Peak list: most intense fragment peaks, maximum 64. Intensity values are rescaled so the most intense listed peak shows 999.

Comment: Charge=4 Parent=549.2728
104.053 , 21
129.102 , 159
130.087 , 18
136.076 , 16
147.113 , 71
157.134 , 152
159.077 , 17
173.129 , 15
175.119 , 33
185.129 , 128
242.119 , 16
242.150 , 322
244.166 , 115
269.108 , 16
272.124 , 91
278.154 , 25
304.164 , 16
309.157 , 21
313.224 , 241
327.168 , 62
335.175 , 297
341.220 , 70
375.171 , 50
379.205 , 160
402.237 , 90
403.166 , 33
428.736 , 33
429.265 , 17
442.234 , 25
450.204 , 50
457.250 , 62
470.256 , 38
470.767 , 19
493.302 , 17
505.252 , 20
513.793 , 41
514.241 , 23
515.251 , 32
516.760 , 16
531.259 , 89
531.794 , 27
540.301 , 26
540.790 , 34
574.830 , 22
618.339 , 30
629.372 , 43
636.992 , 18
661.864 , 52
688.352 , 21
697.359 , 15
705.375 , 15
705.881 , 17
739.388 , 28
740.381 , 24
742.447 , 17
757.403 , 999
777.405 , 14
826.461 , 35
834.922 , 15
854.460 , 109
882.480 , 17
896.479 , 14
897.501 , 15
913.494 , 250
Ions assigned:
mz,ion
661.86,y11^2
175.12,y1
618.34,y10^2
574.83,y9^2
688.35,y18^3
104.05,imm M
429.27,y7^2
493.30,y8^2
705.88,y12^2 13C
136.08,imm Y
269.11,b2
705.38,y12^2
834.92,y15^2
777.41,y14^2
Best candidate: MHEKDSGSSSYQIARLTQR (very likely, 90%)
Modified residues: none | Chemical formula: C90H148N30O32S | Error: +1.1 ppm | Intensity explained: 7% | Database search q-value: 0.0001 | Organism: Akkermansia muciniphila | Neutral mass: 2193.062 Da
Another precursor seems to contribute: ALGVPMREPK, charge 2, m/z 549.31; its peaks: y1 147.11, b2 185.13, b3 242.15, y2 244.17, b4 341.22, y6 757.40, b8 854.46, y8 913.49

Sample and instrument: Organism of origin: Akkermansia muciniphila ATCC BAA-835. Recorded for this sample: strain: MucT (ATCC BAA-835); material: cells; medium: basal medium; treatment: vehicle control; time: 12 h. Proteins were proteolysed with trypsin. The spectra come from Orbitrap Exploris 480, and fragmentation was by HCD.